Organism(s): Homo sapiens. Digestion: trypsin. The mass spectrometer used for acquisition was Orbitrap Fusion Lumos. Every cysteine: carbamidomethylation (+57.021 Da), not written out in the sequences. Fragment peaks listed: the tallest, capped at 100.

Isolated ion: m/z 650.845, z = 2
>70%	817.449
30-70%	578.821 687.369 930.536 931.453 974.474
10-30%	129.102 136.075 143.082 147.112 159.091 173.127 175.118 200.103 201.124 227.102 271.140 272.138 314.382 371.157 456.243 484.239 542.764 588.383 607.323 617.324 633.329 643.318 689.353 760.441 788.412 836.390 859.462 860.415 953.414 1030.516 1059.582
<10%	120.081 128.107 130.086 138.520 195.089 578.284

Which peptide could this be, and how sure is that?
SGPELGGDATIRK
Match confidence: firm

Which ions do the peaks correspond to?
m/z 129.102: y1-H2O
m/z 130.086: y1-NH3
m/z 147.112: y1
m/z 371.157: b4
m/z 456.243: a5
m/z 484.239: b5
m/z 578.821: y11 2+
m/z 588.383: y5
m/z 607.323: y12 2+
m/z 760.441: y7
m/z 817.449: y8
m/z 930.536: y9
m/z 1059.582: y10

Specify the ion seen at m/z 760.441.
Ion: y7. m/z: 760.441. Corresponds to the last 7 residues (GDATIRK), charge 1+.